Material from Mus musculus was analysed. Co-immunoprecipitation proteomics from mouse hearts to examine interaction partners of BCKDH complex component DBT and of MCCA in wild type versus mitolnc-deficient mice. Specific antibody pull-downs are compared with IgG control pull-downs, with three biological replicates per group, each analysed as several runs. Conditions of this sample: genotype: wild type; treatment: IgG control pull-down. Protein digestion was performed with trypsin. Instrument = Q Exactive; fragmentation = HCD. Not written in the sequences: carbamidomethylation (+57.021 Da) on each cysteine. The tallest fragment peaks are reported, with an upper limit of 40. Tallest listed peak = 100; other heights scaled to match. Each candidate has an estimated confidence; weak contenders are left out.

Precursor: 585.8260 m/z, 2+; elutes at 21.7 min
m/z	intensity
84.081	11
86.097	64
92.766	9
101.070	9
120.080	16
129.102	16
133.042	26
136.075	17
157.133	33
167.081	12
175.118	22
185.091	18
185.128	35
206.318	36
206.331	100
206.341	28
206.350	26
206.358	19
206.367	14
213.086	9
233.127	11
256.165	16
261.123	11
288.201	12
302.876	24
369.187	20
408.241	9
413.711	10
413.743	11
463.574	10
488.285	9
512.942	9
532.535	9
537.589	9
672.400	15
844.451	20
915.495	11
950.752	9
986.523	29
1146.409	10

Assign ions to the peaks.
86.097: L/I immonium | 157.133: a2 | 175.118: y1 | 185.128: b2 | 256.165: b3 | 288.201: y2 | 488.285: y4 | 672.400: y6 | 844.451: y8 | 915.495: y9 | 986.523: y10

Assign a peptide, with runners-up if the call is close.
1. ALAAGDAIAEIR	99%

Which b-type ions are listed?
b2 and b3.

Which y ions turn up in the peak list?
y1, y2, y4, y6, y8, y9 and y10.

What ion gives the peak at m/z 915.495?
Assignment for m/z 915.495: y9, i.e. the last 9 residues (AGDAIAEIR), charge 1+.

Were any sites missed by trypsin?
No.